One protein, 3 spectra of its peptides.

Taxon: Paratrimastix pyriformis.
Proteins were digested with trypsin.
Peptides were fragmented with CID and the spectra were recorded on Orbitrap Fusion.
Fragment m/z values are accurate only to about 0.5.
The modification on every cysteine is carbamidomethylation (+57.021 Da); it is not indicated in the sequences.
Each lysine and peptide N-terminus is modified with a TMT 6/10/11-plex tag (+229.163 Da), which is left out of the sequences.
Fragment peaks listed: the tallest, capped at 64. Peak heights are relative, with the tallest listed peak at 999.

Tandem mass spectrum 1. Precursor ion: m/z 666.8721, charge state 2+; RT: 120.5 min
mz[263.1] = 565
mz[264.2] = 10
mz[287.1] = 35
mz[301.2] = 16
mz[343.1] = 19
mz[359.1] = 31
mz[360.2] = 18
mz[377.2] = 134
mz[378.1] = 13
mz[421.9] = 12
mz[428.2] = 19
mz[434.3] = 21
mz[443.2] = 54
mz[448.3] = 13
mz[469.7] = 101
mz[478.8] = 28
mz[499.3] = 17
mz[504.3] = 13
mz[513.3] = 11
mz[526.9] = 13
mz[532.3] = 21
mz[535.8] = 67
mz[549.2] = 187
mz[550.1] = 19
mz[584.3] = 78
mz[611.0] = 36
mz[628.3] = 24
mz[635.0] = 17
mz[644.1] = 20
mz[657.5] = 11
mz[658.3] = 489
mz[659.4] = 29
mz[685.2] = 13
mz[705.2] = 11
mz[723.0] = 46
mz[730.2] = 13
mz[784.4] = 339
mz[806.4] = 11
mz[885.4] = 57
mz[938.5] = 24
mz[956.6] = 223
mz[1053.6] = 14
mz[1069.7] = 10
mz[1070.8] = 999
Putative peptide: VVAEGVTANPF (99%)
Marked peaks:
- b(9), 1070.8
- y(2), 263.1
- b(6), 784.4
- b(8), 956.6
- y(5), 549.2
- y(3), 377.2
- b(7), 885.4
- y(3)-H2O, 359.1
- b(8)-H2O, 938.5
- b(4), 628.3
- y(5)-NH3, 532.3
- y(5) isotope, 550.1
- y(3) isotope, 378.1

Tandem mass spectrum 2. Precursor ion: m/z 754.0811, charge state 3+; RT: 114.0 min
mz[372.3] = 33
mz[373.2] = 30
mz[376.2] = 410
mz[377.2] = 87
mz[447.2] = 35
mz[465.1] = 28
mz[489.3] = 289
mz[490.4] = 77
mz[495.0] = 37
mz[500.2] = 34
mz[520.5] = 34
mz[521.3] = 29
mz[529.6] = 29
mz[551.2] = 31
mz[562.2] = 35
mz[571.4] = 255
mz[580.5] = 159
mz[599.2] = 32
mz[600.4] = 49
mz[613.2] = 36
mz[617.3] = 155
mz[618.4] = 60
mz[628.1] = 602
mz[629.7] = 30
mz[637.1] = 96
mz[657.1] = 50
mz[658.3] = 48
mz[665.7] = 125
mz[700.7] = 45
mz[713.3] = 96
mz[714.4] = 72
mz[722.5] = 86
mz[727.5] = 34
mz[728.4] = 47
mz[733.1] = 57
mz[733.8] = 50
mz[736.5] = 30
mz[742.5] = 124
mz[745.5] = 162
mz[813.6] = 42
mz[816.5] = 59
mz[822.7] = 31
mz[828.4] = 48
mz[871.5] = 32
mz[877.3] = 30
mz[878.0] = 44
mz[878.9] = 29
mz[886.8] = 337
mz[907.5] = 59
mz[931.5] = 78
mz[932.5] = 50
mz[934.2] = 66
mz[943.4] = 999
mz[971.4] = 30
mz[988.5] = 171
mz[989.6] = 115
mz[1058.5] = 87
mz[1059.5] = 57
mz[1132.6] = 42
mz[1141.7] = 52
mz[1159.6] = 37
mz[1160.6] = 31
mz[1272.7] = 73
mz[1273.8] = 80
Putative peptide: AAPMLDTETLGDAQQLK (99%)
Marked peaks:
- b(16)++, 943.4
- b(10)-H2O++, 628.1
- y(1), 376.2
- b(15)++, 886.8
- y(2), 489.3
- b(9)-H2O++, 571.4
- y(7), 988.5
- y(4), 745.5
- b(9)++, 580.5
- y(3), 617.3
- b(11)++, 665.7
- y(7) isotope, 989.6
- b(10)++, 637.1
- b(5), 713.3
- y(1) isotope, 377.2
- b(8), 1058.5
- y(6), 931.5
- y(2) isotope, 490.4
- b(10), 1272.7
- y(3) isotope, 618.4
- y(5), 816.5
- b(8) isotope, 1059.5
- y(6) isotope, 932.5
- b(6), 828.4
- y(4)-NH3, 728.4
- b(9), 1159.6
- b(2), 372.3
- y(8)++, 551.2
- b(9) isotope, 1160.6

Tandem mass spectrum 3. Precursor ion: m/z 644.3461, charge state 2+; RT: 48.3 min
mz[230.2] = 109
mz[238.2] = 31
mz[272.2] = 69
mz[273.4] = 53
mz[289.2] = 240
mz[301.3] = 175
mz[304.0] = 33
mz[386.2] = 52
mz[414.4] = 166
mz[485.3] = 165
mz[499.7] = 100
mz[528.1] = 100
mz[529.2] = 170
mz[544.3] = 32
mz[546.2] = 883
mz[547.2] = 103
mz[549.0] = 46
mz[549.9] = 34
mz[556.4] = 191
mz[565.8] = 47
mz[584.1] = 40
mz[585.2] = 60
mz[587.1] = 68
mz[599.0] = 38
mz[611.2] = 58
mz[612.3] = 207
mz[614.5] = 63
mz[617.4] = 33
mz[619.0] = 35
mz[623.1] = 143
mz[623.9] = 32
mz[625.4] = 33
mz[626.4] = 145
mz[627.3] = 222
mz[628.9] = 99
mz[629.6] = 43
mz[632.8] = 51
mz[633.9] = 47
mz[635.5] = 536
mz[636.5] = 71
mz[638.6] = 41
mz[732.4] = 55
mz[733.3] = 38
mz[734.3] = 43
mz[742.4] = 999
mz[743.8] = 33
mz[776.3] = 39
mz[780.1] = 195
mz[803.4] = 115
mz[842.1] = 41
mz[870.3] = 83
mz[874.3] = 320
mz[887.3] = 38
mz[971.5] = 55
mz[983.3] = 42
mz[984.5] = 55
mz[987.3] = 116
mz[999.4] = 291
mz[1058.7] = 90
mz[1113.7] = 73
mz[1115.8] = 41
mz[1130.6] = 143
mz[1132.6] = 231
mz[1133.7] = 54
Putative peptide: ALAAADQENR (99%)
Marked peaks:
- b(6), 742.4
- y(4), 546.2
- precursor-H2O++, 635.5
- y(8), 874.3
- b(8), 999.4
- y(2), 289.2
- b(5), 627.3
- b(4), 556.4
- b(1), 301.3
- y(4)-NH3, 529.2
- b(2), 414.4
- b(3), 485.3
- y(9), 987.3
- y(7), 803.4
- y(4) isotope, 547.2
- y(2)-NH3, 272.2
- y(6), 732.4
- a(8), 971.5
- a(2), 386.2

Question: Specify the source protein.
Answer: Alpha-actinin A (PAPYR_10900, A0ABQ8U4V7).